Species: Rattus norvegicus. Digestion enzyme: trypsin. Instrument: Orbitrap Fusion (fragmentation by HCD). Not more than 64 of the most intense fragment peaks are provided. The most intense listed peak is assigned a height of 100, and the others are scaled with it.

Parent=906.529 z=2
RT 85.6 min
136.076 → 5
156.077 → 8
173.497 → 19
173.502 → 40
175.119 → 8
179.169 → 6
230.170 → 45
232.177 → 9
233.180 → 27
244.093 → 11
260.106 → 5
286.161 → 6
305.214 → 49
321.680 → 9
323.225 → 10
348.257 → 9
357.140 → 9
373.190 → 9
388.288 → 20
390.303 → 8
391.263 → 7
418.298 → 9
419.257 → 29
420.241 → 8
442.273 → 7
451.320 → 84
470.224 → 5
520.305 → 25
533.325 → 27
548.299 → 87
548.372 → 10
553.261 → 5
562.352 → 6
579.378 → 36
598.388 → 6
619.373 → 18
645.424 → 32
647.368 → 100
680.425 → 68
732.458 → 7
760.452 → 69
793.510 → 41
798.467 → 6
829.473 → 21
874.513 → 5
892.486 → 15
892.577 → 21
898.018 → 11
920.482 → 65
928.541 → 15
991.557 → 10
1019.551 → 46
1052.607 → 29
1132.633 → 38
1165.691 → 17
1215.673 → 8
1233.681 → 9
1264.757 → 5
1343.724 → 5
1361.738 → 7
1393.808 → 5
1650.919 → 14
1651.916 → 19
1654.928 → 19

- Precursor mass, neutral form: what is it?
  It is 1811.043 Da, since (m/z − 1.00728) × 2 gives that value.

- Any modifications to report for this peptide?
  Yes, modified as follows: a TMTpro tag on the N-terminus, carbamidomethylation on C5 and a TMTpro tag on K10.

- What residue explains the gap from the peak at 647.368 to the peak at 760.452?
  The interval measures 113.084 and matches leucine or isoleucine (L/I), residue mass 113.084.

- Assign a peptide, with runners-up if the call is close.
  [TMTpro]-NEVLC[Carbamidomethyl]VLTQK[TMTpro]
Estimated probability: 0.99

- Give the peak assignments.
  - 647.368: b3
- 548.299: b2
- 451.320: y1
- 760.452: b4
- 680.425: y3
- 920.482: b5
- 305.214: cleaved tag
- 1019.551: b6
- 793.510: y4
- 1132.633: b7
- 579.378: y2
- 419.257: b1
- 1052.607: y6
- 520.305: a2
- 892.577: y5
- 619.373: a3
- 1165.691: y7
- 892.486: a5
- 898.018: p-NH3^2
- 991.557: a6
- 373.190: VLC[Carbamidomethyl] internal
- 1233.681: b8
- 1215.673: b8-H2O
- 1361.738: b9
- 732.458: a4
- 391.263: a1
- 562.352: y2-NH3
- 1343.724: b9-H2O
- 1264.757: y8
- 260.106: C[Carbamidomethyl]V internal
- 1393.808: y9